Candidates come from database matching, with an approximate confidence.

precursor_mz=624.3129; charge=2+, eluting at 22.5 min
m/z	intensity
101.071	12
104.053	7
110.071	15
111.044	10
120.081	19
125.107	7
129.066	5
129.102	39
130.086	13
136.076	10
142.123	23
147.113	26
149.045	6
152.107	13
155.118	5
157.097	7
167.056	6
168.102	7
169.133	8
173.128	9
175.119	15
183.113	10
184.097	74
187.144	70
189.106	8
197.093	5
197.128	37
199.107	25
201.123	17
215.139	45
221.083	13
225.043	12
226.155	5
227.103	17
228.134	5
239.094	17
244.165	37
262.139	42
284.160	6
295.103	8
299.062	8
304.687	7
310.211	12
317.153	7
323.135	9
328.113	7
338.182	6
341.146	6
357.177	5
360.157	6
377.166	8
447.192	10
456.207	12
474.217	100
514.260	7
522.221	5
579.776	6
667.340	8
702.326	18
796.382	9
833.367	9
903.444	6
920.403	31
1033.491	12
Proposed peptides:
1. LTLSMK(+100.02)PDDK	almost certain, 99%
Molecular formula: C53H90N12O20S; Explained intensity: 53%; Bond coverage: 8 of 9; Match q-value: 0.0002; From protein: Presequence protease, mitochondrial (Pitrm1, Q8K411); Protein positions: 500-509
Ion assignments: 147.113 (y1), 262.139 (y2), 377.166 (y3), 474.217 (y4), 702.326 (y5), 833.367 (y6), 920.403 (y7), 1033.491 (y8), 215.139 (b2), 129.102 (y1-H2O), 130.086 (y1-NH3), 456.207 (y4-H2O), 197.128 (b2-H2O), 310.211 (b3-H2O), 187.144 (a2), 173.128 (LS-CO internal), 183.113 (LS-H2O internal), 201.123 (LS internal), 328.113 (PDD internal), 360.157 (MK(+100.02) internal), 447.192 (SMK(+100.02) internal), 104.053 (immonium M)

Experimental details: The sample material stems from Mus musculus. Sample conditions: strain: C57BL/6; material: brain tissue; treatment: sham (saline injection); time: 3 days after surgery; extract: succinyllysine-enriched peptides. Protease for the digest: trypsin. Spectra from Q Exactive HF, fragmentation method HCD.